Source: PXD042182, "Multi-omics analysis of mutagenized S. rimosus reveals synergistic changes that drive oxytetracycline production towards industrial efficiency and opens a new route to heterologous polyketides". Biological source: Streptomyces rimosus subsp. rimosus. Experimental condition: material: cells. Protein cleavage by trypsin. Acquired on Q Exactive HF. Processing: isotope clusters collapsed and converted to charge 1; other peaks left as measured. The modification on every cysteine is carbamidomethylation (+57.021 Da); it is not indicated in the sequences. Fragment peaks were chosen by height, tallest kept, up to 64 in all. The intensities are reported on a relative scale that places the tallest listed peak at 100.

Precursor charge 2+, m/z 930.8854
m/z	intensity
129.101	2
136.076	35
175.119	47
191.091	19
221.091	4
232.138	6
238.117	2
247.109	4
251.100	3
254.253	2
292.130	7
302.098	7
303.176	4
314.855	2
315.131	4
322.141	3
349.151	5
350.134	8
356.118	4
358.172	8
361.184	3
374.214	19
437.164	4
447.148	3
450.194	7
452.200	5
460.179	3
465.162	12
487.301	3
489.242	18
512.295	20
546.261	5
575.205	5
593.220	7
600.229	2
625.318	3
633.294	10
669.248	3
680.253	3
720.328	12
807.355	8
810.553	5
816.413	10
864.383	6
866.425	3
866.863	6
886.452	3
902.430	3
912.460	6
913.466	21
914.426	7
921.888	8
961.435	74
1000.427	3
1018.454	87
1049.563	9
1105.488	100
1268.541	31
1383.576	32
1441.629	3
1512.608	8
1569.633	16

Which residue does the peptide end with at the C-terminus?
It is glycine (G).

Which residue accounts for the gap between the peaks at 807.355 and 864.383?
The match is glycine (G): gap 57.028, residue mass 57.021.

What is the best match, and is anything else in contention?
GAYGEDYSGPGSSSGGAERG
Chance of being right: 99%

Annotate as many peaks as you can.
Imm-Y = 136.076 | int. YG = 221.091 | y2 = 232.138 | b3 = 292.130 | int. GED = 302.098 | int. GGAE = 315.131 | b4 = 349.151 | int. YGE = 350.134 | y3 = 361.184 | b5-H2O = 460.179 | int. YGED = 465.162 | y5 = 489.242 | y6 = 546.261 | b6-H2O = 575.205 | b6 = 593.220 | y7 = 633.294 | y8 = 720.328 | y9 = 807.355 | y10 = 864.383 | y18++ = 866.863 | precursor-H2O++ = 921.888 | y11 = 961.435 | y12-H2O = 1000.427 | y12 = 1018.454 | y13 = 1105.488 | y14 = 1268.541 | y15 = 1383.576 | y16 = 1512.608 | y17 = 1569.633

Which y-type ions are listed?
y2, y3, y5, y6, y7, y8, y9, y10, y11, y12, y13, y14, y15, y16, y17 and y18.